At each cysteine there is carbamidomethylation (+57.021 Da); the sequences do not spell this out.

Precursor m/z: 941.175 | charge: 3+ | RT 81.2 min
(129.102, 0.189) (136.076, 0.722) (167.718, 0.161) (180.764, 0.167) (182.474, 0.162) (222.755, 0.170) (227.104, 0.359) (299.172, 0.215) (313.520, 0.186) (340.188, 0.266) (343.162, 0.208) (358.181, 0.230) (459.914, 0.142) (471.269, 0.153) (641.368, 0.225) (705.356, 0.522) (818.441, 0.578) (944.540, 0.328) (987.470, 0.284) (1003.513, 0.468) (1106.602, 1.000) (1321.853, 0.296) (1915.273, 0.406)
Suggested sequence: LPM[Oxidation]IAYLANLDQVASVYPEIASSIVK, probability 60%
Peak annotations:
| m/z | ion |
|---|---|
| 129.102 | y_1-H2O+ |
| 136.076 | immonium Y |
| 299.172 | LAN internal |
| 358.181 | b_3+ |
| 471.269 | b_4+ |
| 705.356 | b_6+ |
| 818.441 | b_7+ |
| 1003.513 | b_9+ |
| 1106.602 | y_10+ |

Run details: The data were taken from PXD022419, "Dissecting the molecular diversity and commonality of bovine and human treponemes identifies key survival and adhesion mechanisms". Experimental condition: organism: Treponema pedis; material: cell pellet. Protease used: trypsin. Spectrometer: Q Exactive.